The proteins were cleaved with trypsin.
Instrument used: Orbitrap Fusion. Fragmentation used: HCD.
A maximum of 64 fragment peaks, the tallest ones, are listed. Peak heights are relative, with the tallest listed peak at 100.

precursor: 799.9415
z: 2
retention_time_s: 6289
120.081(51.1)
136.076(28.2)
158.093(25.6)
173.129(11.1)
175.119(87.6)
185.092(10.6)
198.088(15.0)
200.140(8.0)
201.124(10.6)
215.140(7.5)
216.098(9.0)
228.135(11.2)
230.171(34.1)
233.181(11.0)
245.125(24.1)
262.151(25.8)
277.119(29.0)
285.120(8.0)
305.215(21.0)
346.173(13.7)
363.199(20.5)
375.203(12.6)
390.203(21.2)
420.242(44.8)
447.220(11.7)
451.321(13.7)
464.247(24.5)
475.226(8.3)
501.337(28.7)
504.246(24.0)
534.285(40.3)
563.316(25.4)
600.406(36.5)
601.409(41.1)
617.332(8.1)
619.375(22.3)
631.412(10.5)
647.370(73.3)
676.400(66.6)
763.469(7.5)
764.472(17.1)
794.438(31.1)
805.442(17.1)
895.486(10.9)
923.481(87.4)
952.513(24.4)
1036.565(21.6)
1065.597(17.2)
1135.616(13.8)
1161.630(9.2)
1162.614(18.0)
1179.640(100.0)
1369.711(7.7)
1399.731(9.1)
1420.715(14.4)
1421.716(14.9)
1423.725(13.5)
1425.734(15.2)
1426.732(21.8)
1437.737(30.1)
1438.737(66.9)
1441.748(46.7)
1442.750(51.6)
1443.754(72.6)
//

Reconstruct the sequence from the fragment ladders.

Since the precursor at m/z 799.9415 has charge 2+, its neutral mass is 1597.868 Da.

y series from the C-terminal end, starting value H2O + H+ (19.018):
y1 175.119: +156.101 = R
y2 262.151: +87.032 = S
y3 363.199: +101.048 = T
y4 464.247: +101.048 = T
y5 563.316: +99.069 = V
y6 676.400: +113.084 = L/I
y7 805.442: +129.042 = E
y8 952.513: +147.071 = F
y9 1065.597: +113.084 = L/I
y10 1179.640: +114.043 = N
Interval from the last y ion to the full peptide (MH+): 419.24 = D with the terminal +304.21

b ladder, read from the N-terminal end, beginning with a proton (1.007):
b1 420.242: +419.235 = D with the terminal +304.21
b2 534.285: +114.043 = N
b3 647.370: +113.085 = L/I
b4 794.438: +147.068 = F
b5 923.481: +129.043 = E
b6 1036.565: +113.084 = L/I

The peptide (tmtpro)-DNLFEIVTTSR is the match, with a theoretical mass of 1597.864 Da. Telling L from I takes more than these masses.

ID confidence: confident, 99%
Fragment annotation: 175.12 (y1); 262.15 (y2); 363.20 (y3); 464.25 (y4); 563.32 (y5); 676.40 (y6); 805.44 (y7); 952.51 (y8); 1065.60 (y9); 1179.64 (y10); 420.24 (b1); 534.29 (b2); 647.37 (b3); 794.44 (b4); 923.48 (b5); 1036.57 (b6); 158.09 (y1-NH3); 245.13 (y2-NH3); 346.17 (y3-NH3); 447.22 (y4-NH3); 1161.63 (y10-H2O); 1162.61 (y10-NH3); 619.38 (a3); 895.49 (a5); 173.13 (internal-VT-CO); 200.14 (internal-NL-CO); 201.12 (internal-VT); 228.14 (internal-NL); 277.12 (internal-FE); 375.20 (internal-NLF); 390.20 (internal-LFE); 504.25 (internal-NLFE); 120.08 (immonium F); 305.22 (intact tag)